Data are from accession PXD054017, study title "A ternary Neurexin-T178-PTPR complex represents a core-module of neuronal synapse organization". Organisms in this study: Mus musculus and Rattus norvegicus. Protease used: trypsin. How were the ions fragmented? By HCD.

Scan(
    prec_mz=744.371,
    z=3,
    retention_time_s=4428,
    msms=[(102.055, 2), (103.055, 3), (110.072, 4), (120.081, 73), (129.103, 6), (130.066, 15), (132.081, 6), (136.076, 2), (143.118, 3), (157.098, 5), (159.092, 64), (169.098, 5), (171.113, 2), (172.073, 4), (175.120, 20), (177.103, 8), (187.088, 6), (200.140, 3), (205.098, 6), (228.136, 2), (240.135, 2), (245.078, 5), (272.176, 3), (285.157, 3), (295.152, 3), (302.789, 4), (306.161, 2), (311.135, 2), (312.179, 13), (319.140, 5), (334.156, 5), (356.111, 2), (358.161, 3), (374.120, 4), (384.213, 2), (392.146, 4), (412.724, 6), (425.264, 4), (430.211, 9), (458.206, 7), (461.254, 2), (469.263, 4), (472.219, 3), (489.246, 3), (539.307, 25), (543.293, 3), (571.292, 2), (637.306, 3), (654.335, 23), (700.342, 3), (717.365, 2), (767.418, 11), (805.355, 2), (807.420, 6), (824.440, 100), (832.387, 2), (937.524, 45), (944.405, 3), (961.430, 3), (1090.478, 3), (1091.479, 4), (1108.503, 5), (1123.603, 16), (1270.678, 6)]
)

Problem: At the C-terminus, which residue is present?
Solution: R, arginine.

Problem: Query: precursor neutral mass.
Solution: Take the m/z, subtract 1.00728, multiply what remains by 3, and you get 2230.091 Da.

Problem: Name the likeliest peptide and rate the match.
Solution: VGFGNLEDEFWLGLDNIHR
Conf.: 99%

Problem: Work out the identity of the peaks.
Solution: 102.06 = imm(E) | 110.07 = imm(H) | 120.08 = imm(F) | 129.10 = a2 | 143.12 = internal LG-CO | 157.10 = b2 | 159.09 = imm(W) | 171.11 = internal LG | 172.07 = internal GN | 175.12 = y1 | 177.10 = internal GF-CO | 200.14 = internal NL-CO | 205.10 = internal GF | 228.14 = internal NL | 245.08 = internal ED | 285.16 = internal GNL | 295.15 = y2-NH3 | 306.16 = internal FW-CO | 312.18 = y2 | 319.14 = internal FGN | 334.16 = internal FW | 356.11 = internal EDE-H2O | 358.16 = internal LED | 374.12 = internal EDE | 384.21 = y6^2 | 392.15 = internal DEF | 412.72 = y7^2 | 425.26 = y3 | 458.21 = b5-NH3 | 469.26 = y8^2 | 539.31 = y4 | 571.29 = b6-NH3 | 637.31 = y5-NH3 | 654.34 = y5 | 717.37 = b7 | 767.42 = y6 | 807.42 = y7-NH3 | 824.44 = y7 | 832.39 = b8 | 937.52 = y8 | 944.41 = b9-NH3 | 961.43 = b9 | 1091.48 = b10-NH3 | 1108.50 = b10 | 1123.60 = y9 | 1270.68 = y10

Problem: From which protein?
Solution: Tenascin-R (Tnr, Q8BYI9, Mus musculus), residues 1199 to 1217 (other genes whose proteins hold it: 1).

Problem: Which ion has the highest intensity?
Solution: m/z 824.440 is assigned as y7, that is, the last 7 residues (GLDNIHR), charge 1+.